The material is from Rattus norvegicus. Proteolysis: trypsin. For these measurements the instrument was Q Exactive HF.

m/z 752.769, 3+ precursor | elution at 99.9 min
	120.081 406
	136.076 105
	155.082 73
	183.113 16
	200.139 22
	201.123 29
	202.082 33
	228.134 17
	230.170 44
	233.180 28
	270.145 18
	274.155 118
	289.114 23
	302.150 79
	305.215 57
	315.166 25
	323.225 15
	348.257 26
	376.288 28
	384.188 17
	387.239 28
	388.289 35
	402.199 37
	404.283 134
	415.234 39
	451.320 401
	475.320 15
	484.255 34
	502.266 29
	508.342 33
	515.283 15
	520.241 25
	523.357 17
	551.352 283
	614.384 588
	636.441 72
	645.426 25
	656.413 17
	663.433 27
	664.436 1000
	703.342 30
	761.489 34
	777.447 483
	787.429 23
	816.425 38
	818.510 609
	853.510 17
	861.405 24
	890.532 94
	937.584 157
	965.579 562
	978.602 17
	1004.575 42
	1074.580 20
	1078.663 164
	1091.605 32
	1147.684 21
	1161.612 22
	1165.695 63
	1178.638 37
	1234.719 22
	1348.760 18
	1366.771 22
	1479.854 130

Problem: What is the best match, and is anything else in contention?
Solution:
* (+304.21)-VFLPGFLSSNLYYK(+304.21) (0.99)

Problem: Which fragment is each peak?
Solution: 120.081 (immonium F); 136.076 (immonium Y); 155.082 (internal PG); 183.113 (internal LS-H2O); 200.139 (internal NL-CO); 201.123 (internal LS); 202.082 (internal SN); 228.134 (internal NL); 289.114 (internal SSN); 302.150 (internal PGF); 305.215 (cleaved tag); 315.166 (internal SNL); 376.288 (a1); 402.199 (internal LSSN); 404.283 (b1); 415.234 (internal FLPG); 451.320 (y1); 502.266 (internal PGFLS); 523.357 (a2); 551.352 (b2); 614.384 (y2); 636.441 (a3); 664.436 (b3); 761.489 (b4); 777.447 (y3); 818.510 (b5); 890.532 (y4); 937.584 (a6); 965.579 (b6); 1004.575 (y5); 1074.580 (y6-NH3); 1078.663 (b7); 1091.605 (y6); 1147.684 (b8-H2O); 1161.612 (y7-NH3); 1165.695 (b8); 1178.638 (y7); 1234.719 (b9-H2O); 1348.760 (b10-H2O); 1366.771 (b10); 1479.854 (b11)

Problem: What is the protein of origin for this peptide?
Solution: A-kinase anchor protein 10, mitochondrial (Akap10, A0A8I6ABZ8), residues 492 to 505 (not unique: other genes encoding it, 1).